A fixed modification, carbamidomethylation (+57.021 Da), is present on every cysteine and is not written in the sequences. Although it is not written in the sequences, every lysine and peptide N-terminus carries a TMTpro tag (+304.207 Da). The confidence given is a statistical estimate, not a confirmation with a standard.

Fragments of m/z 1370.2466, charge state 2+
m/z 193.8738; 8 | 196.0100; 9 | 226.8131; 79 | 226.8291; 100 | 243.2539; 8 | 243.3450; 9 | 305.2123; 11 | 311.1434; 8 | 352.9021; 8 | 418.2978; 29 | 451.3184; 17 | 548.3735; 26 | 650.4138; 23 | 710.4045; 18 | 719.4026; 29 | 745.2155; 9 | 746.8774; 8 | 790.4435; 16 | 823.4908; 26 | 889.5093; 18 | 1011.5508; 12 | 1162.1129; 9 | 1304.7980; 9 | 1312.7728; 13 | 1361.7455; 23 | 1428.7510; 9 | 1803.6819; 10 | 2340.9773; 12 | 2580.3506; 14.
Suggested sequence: LWDAVTGQHDKDDQAK - 90%
Formula: C102[13C]21H194N26[15N]6O37
Calculated mass: 2738.4809 Da
Error: -0.8 ppm
Explained intensity: 27%
Neutral mass: 2738.479 Da
Stretches of unproven order: W2-D3, T6-D10, K11-D13, Q14-A15
Identified fragments: 418.2978 = b1, 719.4026 = b3, 650.4138 = y3, 889.5093 = b5, 451.3184 = y1, 790.4435 = b4, 1312.7728 = y6, 305.2123 = cleaved tag

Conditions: Protein cleavage by trypsin. Analysis was carried out on Orbitrap Fusion Lumos.